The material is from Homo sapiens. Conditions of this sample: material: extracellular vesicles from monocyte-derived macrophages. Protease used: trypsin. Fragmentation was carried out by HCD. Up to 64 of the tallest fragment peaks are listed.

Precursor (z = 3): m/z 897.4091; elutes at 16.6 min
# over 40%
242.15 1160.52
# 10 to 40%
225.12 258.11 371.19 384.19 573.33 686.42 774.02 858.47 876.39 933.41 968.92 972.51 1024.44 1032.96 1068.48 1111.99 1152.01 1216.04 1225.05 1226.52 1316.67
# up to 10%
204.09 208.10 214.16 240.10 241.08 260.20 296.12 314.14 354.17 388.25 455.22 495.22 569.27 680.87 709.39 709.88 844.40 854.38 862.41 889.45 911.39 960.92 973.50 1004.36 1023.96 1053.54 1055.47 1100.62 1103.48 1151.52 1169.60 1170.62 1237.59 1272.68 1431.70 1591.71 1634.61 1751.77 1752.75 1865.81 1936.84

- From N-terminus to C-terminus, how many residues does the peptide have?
  Residues: 24.

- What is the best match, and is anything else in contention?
  LQEPSAQANC[+57.0215]C[+57.0215]DSEKNGDIGQQIK
Match confidence: 99%

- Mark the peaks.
  y21(2+) at 1160.52, b2 at 242.15, b3 at 371.19, y17(2+) at 968.92, y6 at 686.42, b2-NH3 at 225.12, y22(2+) at 1225.05, y5 at 573.33, y21-H2O(2+)+i at 1152.01, y16(2+) at 933.41, y21(3+) at 774.02, y8 at 858.47, y20(2+) at 1111.99, y18-NH3(2+) at 1024.44, QE internal at 258.11, y12 at 1316.67, y9 at 972.51, y15(2+) at 876.39, PSAQ internal at 384.19, y19(2+) at 1068.48, y18(2+) at 1032.96, y10 at 1100.62, y21-H2O(2+) at 1151.52, b3-NH3 at 354.17, y3 at 388.25, y16 at 1865.81, y14 at 1591.71, PSAQA internal at 455.22, y15 at 1751.77, y17 at 1936.84, y13 at 1431.70, y2 at 260.20, QAN internal at 314.14, a2 at 214.16, PSAQAN internal at 569.27, QE-H2O internal at 240.10, y18-H2O(2+) at 1023.96, y20-NH3(2+) at 1103.48